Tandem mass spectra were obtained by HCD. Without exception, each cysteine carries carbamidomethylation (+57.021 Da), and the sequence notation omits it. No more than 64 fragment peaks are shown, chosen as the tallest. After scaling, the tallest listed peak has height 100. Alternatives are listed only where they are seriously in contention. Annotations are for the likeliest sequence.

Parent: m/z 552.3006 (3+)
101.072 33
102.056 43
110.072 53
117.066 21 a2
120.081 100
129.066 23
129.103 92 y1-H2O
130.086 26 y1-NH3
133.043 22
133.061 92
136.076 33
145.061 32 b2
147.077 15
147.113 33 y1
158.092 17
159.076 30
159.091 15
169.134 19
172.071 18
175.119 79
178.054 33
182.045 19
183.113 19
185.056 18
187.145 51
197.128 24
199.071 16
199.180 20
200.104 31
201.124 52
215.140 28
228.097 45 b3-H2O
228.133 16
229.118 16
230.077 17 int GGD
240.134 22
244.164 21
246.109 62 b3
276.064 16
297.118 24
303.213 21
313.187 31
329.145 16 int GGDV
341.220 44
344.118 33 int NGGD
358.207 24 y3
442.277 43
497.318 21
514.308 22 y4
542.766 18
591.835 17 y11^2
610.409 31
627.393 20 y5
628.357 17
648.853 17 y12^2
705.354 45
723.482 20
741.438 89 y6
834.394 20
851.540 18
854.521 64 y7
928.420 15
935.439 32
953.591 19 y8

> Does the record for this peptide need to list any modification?
No reportable modification.

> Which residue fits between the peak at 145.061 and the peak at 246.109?
For a gap of 101.048, the match is threonine (T), with residue mass 101.048.

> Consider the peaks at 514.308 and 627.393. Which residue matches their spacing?
It works out to 113.085, which fits leucine or isoleucine (L/I) (residue mass 113.084).

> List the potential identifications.
SGTLNGGDVINLRPNK
Conf.: near certain
Likely interfering peptide: DCGSLNGTQILRPPK (3+), giving y2 244.164, b2 276.064, y3 341.220, y4 497.318, y6 723.482, y7 851.540